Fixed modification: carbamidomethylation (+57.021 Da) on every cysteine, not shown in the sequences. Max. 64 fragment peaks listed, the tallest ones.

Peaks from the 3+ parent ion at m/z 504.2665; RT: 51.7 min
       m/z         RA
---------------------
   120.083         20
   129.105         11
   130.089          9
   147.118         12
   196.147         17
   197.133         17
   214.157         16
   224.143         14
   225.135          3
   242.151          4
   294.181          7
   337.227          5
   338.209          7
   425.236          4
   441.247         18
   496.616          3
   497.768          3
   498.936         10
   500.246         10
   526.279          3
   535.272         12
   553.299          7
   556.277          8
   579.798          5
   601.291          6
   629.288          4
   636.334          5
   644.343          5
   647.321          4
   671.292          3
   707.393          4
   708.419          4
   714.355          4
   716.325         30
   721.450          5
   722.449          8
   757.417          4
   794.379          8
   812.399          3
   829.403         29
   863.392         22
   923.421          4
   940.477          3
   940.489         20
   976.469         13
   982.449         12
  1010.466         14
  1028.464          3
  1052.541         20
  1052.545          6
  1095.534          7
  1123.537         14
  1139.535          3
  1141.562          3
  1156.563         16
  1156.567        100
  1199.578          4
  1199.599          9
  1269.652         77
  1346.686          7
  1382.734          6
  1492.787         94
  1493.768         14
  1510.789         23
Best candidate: QIISELRDDFFK
Estimated probability: 99%
Alternatives: n/a
Elemental formula: C69H107N17O21
Theoretical neutral mass: 1509.7827 Da
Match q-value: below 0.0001
Order not fixed by the main ion series: L6-R7, F11-K12
Labelled peaks:
| m/z | ion |
|---|---|
| 294.181 | y2 |
| 441.247 | y3 |
| 556.277 | y4 |
| 671.292 | y5 |
| 940.489 | y7 |
| 535.272 | y8(2+) |
| 1156.563 | y9 |
| 1269.652 | y10 |
| 1382.734 | y11 |
| 242.151 | b2 |
| 1139.535 | y9-NH3 |
| 224.143 | b2-H2O |
| 337.227 | b3-H2O |
| 338.209 | b3-NH3 |
| 425.236 | b4-NH3 |
| 553.299 | b5-H2O |
| 1052.541 | b9-H2O |
| 1199.599 | b10-H2O |
| 1346.686 | b11-H2O |
| 214.157 | a2 |
| 1510.789 | precursor |
| 500.246 | int. LRDD |
| 120.083 | immonium F |

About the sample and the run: Digestion was done with trypsin.